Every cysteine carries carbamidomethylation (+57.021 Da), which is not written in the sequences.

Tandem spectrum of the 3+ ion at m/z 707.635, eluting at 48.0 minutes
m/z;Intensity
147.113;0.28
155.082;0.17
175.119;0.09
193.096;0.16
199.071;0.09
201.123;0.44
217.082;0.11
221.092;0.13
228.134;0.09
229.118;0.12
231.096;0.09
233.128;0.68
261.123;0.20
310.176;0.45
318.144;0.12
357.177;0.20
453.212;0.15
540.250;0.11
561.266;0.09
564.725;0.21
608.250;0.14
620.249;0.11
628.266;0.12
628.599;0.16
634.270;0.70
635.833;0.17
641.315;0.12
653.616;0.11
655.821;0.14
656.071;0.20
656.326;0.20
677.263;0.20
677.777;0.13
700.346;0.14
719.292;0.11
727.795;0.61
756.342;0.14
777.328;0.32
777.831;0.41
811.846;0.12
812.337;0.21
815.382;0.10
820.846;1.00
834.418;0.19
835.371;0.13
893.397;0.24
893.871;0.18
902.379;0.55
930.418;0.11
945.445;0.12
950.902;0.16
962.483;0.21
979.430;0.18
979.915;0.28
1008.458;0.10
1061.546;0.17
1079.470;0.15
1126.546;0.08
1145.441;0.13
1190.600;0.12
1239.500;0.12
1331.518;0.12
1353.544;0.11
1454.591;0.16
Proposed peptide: YGPYSVTNCGEHDTTEYK
Match confidence: very strong
Formula: C91H129N23O34S; Monoisotopic mass: 2119.8793 Da; Explained intensity: 67%; Source protein: Tyrosine-protein phosphatase non-receptor type 6 (PTPN6, P29350); Protein's organism: Homo sapiens
Ions assigned:
m/z 147.113: y1
m/z 310.176: y2
m/z 641.315: y5
m/z 756.342: y6
m/z 893.397: y7
m/z 1079.470: y9
m/z 1239.500: y10
m/z 620.249: y10++
m/z 1353.544: y11
m/z 677.263: y11++
m/z 1454.591: y12
m/z 727.795: y12++
m/z 777.328: y13++
m/z 820.846: y14++
m/z 902.379: y15++
m/z 950.902: y16++
m/z 634.270: y16+++
m/z 979.430: y17++
m/z 221.092: b2
m/z 318.144: b3
m/z 719.292: y12-NH3++
m/z 811.846: y14-H2O++
m/z 812.337: y14-NH3++
m/z 893.871: y15-NH3++
m/z 193.096: a2
m/z 155.082: GP internal
m/z 199.071: DT-H2O internal
m/z 201.123: VT internal
m/z 217.082: DT internal
m/z 231.096: TE internal
m/z 233.128: PY-CO internal
m/z 261.123: PY internal
m/z 777.831: y13++ isotope

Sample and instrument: Derived from Homo sapiens. Sample conditions: strain: NB4; material: cells; medium: RPMI-1640; method: label-free nanoLC-MS/MS, Q Exactive, Top10 HCD. Peptide fragmentation: HCD.